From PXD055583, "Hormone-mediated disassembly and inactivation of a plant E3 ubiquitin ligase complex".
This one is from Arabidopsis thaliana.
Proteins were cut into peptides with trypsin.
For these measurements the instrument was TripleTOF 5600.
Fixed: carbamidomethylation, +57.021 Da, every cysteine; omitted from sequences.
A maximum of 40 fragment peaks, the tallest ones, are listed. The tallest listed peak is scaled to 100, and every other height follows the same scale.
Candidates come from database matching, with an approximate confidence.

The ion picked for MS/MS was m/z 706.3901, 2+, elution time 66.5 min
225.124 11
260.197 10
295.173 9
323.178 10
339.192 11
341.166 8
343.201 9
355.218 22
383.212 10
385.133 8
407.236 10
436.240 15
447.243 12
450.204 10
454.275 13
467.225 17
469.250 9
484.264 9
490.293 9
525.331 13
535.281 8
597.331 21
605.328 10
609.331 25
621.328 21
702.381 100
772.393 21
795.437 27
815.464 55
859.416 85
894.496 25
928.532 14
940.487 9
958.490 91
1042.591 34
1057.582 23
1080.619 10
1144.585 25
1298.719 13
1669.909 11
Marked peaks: y2 at 260.197, y3 at 407.236, b5 at 454.275, y5 at 609.331, y11^2 at 621.328, y6 at 772.393, y7 at 859.416, y8-CH4SO at 894.496, y8-H2O at 940.487, y8 at 958.490, y10 at 1144.585
Sequence: IGPSVVSYTTM[+15.9949]IK (prob. 99%)
Calculated mass: 1410.7429 Da
Precursor error: +16.1 ppm
Share of listed intensity explained: 39%
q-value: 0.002
Neutral mass: 1410.766 Da